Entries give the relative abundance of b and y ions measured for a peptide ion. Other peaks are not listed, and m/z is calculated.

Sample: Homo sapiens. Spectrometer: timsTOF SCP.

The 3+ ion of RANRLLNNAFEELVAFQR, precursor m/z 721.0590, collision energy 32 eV
```text
1. (419.754 100.00) b7++
2. (930.000 81.88) b16++
3. (476.775 76.71) b8++
4. (771.413 73.29) b13++
5. (820.947 70.70) b14++
6. (498.290 67.24) b4+
7. (521.283 57.76) y4+
8. (714.871 53.47) b12++
9. (650.349 47.41) b11++
10. (856.466 47.41) b15++
11. (450.246 37.06) y3+
12. (512.294 34.47) b9++
13. (1138.589 31.03) y9+
14. (862.478 22.41) y7+
15. (991.521 19.82) y8+
16. (1323.669 15.52) y11+
17. (620.352 7.76) y5+
18. (719.360 7.76) y12++
19. (733.436 7.76) y6+
```

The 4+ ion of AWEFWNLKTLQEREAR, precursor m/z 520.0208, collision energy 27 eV
```text
1. (565.817 100.00) y9++
2. (622.359 83.45) y10++
3. (266.154 66.89) y4++
4. (246.156 66.16) y2+
5. (501.770 62.40) y8++
6. (451.246 58.64) y7++
7. (679.381 52.64) y11++
8. (772.421 43.60) y12++
9. (645.338 9.02) b10++
```

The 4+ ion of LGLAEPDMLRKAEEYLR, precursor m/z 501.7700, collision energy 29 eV
```text
1. (532.796 100.00) y8++
2. (712.372 88.43) y11++
3. (860.938 81.05) y14++
4. (451.266 58.94) y3+
5. (760.898 53.66) y12++
6. (908.484 46.31) y7+
7. (709.352 44.21) y5+
8. (780.389 13.68) y6+
```

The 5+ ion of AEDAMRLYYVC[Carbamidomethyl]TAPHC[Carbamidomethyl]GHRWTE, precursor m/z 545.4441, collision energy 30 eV
```text
1. (541.733 100.00) y8++
2. (394.192 91.06) b7++
3. (249.108 71.53) y2+
4. (590.259 57.71) y9++
5. (887.383 45.53) y14++
6. (787.377 43.90) b7+
7. (676.302 43.09) y11++
8. (756.317 43.09) y12++
9. (337.650 41.46) b6++
10. (945.400 40.65) y7+
11. (1082.458 35.77) y8+
12. (557.255 33.33) b9++
13. (785.369 31.71) y6+
14. (625.778 30.08) y10++
15. (316.114 27.64) b3+
16. (728.347 27.64) y5+
17. (674.293 8.94) b6+
18. (591.289 7.32) y4+
19. (606.790 7.32) b10++
```

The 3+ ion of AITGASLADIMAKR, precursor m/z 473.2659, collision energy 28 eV
```text
1. (402.723 100.00) y7++
2. (367.205 78.37) y6++
3. (502.781 78.37) y9++
4. (374.251 71.14) y3+
5. (618.376 57.71) y5+
6. (1004.556 51.56) y9+
7. (414.235 46.39) b5+
8. (733.403 46.39) y6+
9. (804.440 40.21) y7+
10. (917.524 26.81) y8+
11. (505.292 19.59) y4+
```

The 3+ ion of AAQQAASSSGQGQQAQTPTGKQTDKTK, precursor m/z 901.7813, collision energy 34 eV
```text
1. (541.273 100.00) b6+
2. (766.407 70.85) y14++
3. (602.830 68.07) y11++
4. (1117.554 59.72) y22++
5. (592.330 51.37) y5+
6. (951.487 43.07) y18++
7. (470.236 40.28) b5+
8. (1082.035 33.33) y21++
9. (715.337 29.17) b8+
10. (399.199 26.39) b4+
```

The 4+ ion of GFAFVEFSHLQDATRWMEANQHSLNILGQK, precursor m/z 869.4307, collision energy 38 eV
```text
1. (1012.478 100.00) b17++
2. (505.293 79.64) y9++
3. (423.203 62.06) b4+
4. (276.134 58.35) b3+
5. (445.277 48.14) y4+
6. (725.344 48.14) b13++
7. (569.322 45.36) y10++
8. (672.404 41.67) y6+
9. (651.314 40.75) b6+
10. (1022.473 38.89) b9+
11. (872.520 21.30) y8+
12. (558.361 19.45) y5+
13. (1009.579 16.66) y9+
14. (332.193 8.33) y3+
```